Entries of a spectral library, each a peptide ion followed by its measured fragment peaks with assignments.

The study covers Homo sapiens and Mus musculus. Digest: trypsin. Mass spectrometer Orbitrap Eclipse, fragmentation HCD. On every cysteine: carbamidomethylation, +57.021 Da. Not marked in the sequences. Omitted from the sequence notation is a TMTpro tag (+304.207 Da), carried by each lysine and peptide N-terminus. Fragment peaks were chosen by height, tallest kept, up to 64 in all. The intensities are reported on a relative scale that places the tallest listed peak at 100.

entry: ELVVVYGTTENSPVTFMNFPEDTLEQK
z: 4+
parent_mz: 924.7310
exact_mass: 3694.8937
mz: [745.478, 646.409, 844.546, 181.476, 451.320, 547.341, 708.421, 579.378, 1263.674, 120.081, 136.075, 434.257, 301.103, 342.130, 1007.609, 305.214, 562.352, 888.454, 280.165, 230.066, 861.500, 425.167, 227.102, 175.119, 718.348, 1064.633, 703.430, 418.298, 987.522, 821.505, 690.410, 922.553, 414.187, 422.777, 298.176, 169.133, 960.568, 199.107, 197.128, 774.467, 221.128, 249.123, 843.488, 388.288, 618.415, 443.177, 230.170, 641.275, 393.159, 373.243, 1037.581, 877.458, 744.476, 185.092, 202.082, 531.382, 942.557, 167.081, 717.484, 242.113, 246.090, 304.129, 224.103, 590.290]
h: [100.0, 77.6, 73.5, 59.5, 43.3, 31.1, 30.1, 28.8, 23.9, 21.8, 21.6, 20.1, 19.8, 18.7, 17.2, 11.5, 11.2, 11.0, 11.0, 10.9, 10.8, 10.4, 9.4, 9.1, 9.1, 8.8, 8.8, 8.7, 8.7, 8.2, 7.9, 7.9, 7.9, 7.9, 7.4, 7.3, 7.3, 7.1, 6.9, 6.7, 6.3, 6.1, 6.0, 6.0, 5.9, 5.9, 5.6, 5.5, 5.5, 5.2, 5.2, 4.8, 4.8, 4.8, 4.8, 4.7, 4.6, 4.5, 4.5, 4.4, 4.3, 4.2, 4.2, 4.2]
ann: ["b4", "b3", "b5", null, "y1", "b2", "y3", "y2", "y8", "imm(F)", "imm(Y)", "b1", null, "int. PED", "b6", "cleaved tag", "y2-NH3", null, "int. PVT-H2O", null, null, null, "int. PE", null, null, "b7", null, null, null, "y4", "y3-H2O", "y5", null, null, "int. PVT", "int. PV-CO", null, "int. PE-CO", "int. PV", null, "int. TF-CO", "int. TF", null, null, "a3", "int. PEDT", null, null, "int. FMN", null, "y6", null, null, "int. SP", "int. NS", null, null, "int. SP-H2O", "a4", null, "int. MN", null, null, null]
Assignment confidence: high

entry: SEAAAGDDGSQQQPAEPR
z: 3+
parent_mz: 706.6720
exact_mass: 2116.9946
mz: [272.172, 663.364, 569.305, 592.327, 734.401, 521.289, 175.119, 255.145, 825.421, 697.363, 240.098, 635.369, 906.448, 298.140, 169.097, 392.247, 1021.475, 564.332, 791.422, 239.114, 953.479, 680.337, 288.083, 257.125, 1097.533, 808.396, 244.093, 1078.496, 472.252, 679.352, 1147.518, 173.056, 552.278, 936.455, 181.474, 401.215, 493.294, 212.139, 1165.529, 216.098, 141.102, 158.092, 359.120, 254.161, 332.186, 1040.512, 145.061, 242.077, 645.353, 351.130, 368.157, 305.215, 146.092, 1137.533, 270.072, 140.082, 408.188, 574.316, 327.094, 285.156, 181.481, 201.087, 366.177, 198.087]
h: [100.0, 65.0, 62.8, 54.6, 25.8, 25.7, 20.8, 19.2, 14.3, 12.0, 11.7, 8.9, 8.4, 8.3, 8.2, 7.6, 7.5, 7.5, 7.2, 7.1, 6.8, 6.7, 6.1, 5.8, 5.8, 5.7, 5.1, 5.0, 5.0, 5.0, 4.9, 4.7, 4.4, 4.4, 4.4, 4.2, 4.2, 4.1, 4.0, 4.0, 3.9, 3.9, 3.8, 3.4, 3.4, 3.3, 3.3, 3.2, 3.1, 3.1, 2.9, 2.8, 2.7, 2.7, 2.7, 2.6, 2.5, 2.5, 2.5, 2.4, 2.4, 2.3, 2.3, 2.3]
ann: ["y2", "b4", "y5", "b3", "b5", "b2", "y1", "y2-NH3", "y7", "y6", null, "a4", "b7", "int. PAE", "int. PA", "b1", "b8", "a3", "b6", null, "y8", "y6-NH3", "int. GDD", "int. QQ", "y10", "y7-NH3", "int. AGD", "b9", "y4", "y6-H2O", "b10-H2O", "int. GD", "y5-NH3", "y8-NH3", null, "y3", "a2", null, "b10", "int. SQ", "int. PA-CO", "y1-NH3", "int. AGDD", "y2-H2O", null, "y9", "int. GS", null, "b4-H2O", null, null, "cleaved tag", null, "a10", null, null, null, "b3-H2O", null, "y5(2+)", null, "int. EA", null, "int. SQ-H2O"]
Assignment confidence: high